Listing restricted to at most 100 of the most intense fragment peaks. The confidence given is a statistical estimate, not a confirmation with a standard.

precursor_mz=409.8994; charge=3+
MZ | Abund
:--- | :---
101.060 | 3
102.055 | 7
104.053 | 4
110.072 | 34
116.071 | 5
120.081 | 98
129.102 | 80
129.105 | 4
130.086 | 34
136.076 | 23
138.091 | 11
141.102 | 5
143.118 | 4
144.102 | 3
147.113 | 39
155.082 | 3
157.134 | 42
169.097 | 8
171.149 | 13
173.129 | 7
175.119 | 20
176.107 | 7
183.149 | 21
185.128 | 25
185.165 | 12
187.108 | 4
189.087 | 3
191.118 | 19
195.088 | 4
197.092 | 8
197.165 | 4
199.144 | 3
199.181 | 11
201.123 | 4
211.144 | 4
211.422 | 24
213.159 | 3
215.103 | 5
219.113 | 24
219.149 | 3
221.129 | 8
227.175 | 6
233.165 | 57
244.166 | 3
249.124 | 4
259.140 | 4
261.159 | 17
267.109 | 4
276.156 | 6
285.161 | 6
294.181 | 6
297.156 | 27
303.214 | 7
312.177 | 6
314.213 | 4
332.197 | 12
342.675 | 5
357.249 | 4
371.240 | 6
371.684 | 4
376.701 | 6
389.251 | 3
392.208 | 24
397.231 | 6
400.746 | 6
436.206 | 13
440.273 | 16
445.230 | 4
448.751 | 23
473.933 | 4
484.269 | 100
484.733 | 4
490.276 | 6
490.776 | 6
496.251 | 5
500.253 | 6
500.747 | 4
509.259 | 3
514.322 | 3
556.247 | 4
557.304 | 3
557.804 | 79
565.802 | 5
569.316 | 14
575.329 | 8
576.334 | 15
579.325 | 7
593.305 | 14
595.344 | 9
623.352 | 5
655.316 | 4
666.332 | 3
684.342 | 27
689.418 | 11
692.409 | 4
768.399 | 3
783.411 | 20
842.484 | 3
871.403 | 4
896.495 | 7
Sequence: IFALVDEHRK (almost certain)
Monoisotopic mass: 1226.6772 Da; Precursor mass error: -0.6 ppm; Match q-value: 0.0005; Protein: Probable 3-hydroxyacyl-CoA dehydrogenase (fadN, O32178); Position in protein: 118-127; Precursor neutral mass: 1226.676 Da; Order not shown by the fragments: none
Annotated peaks: 102.06 (immonium E), 110.07 (immonium H), 120.08 (immonium F), 129.10 (y1-H2O), 130.09 (y1-NH3), 147.11 (y1), 157.13 (int AL-CO), 185.13 (int AL), 185.17 (int LV-CO), 187.11 (int VD-CO), 191.12 (int FA-CO), 213.16 (int LV), 215.10 (int VD), 219.11 (int FA), 233.17 (a2), 261.16 (b2), 267.11 (int EH), 276.16 (y4-H2O²⁺), 285.16 (y4²⁺), 303.21 (y2), 332.20 (b3), 342.68 (y5²⁺), 392.21 (y6²⁺), 440.27 (y3), 448.75 (y7²⁺), 484.27 (y8²⁺), 557.80 (y9²⁺), 569.32 (y4), 666.33 (y5-H2O), 684.34 (y5), 783.41 (y6), 896.50 (y7)

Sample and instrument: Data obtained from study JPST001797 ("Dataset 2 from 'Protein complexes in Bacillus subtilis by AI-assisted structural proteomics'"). Sample source (organism): Bacillus subtilis subsp. subtilis str. 168. Sample conditions: strain: 168; material: cell debris (insoluble fraction); treatment: in-cell crosslinking with DSSO; fraction: SCX 14. Proteolysis: trypsin. MS used: Q Exactive HF.